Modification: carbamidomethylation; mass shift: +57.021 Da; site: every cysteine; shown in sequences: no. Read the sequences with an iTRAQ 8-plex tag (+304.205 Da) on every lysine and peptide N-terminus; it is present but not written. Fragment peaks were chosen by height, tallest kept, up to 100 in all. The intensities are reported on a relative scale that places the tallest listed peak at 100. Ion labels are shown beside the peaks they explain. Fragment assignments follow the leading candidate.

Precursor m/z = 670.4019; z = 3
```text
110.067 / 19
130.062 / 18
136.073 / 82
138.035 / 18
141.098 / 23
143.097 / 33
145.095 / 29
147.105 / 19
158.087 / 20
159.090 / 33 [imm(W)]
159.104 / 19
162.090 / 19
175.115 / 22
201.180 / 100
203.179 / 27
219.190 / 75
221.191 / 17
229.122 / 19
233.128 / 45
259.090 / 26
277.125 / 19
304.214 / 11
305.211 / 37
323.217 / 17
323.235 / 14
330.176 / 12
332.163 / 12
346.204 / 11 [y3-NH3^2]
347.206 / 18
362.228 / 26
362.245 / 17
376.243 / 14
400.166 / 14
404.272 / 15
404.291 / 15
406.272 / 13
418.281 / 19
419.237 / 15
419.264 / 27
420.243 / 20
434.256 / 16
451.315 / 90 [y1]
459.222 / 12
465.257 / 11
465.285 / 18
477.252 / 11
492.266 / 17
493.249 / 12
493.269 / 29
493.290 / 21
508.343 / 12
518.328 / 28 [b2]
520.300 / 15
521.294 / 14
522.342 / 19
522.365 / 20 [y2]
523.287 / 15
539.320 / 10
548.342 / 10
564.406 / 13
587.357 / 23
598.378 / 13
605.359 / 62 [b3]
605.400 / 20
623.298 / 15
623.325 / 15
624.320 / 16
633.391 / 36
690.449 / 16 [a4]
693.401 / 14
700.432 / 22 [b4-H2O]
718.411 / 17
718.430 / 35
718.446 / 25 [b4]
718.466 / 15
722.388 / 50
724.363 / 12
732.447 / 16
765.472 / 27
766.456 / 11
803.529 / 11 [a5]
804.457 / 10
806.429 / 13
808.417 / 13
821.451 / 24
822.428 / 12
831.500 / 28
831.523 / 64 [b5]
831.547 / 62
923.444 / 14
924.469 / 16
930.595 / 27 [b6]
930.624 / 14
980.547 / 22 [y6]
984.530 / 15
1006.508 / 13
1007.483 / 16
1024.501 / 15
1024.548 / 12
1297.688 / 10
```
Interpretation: NVSLLVVSQGWAK
Match confidence: very high
Competing matches: none
Theoretical neutral mass: 2008.1931 Da
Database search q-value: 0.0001
Further peaks fit a co-eluting peptide: GMISDDTYVVFETAR/3 at m/z 670.00, with y3 347.206, y6 722.388, b5 808.417, y7 821.451, b6 923.444, b7 1024.501

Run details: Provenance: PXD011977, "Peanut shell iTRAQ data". The specimen is from Arachis hypogaea. Experimental condition: run type: fraction series; material: shell; extract: high-pH reversed-phase peptide fraction; itraq channels: mixed treatment conditions. The sample was digested using trypsin. The spectra were recorded on TripleTOF 5600.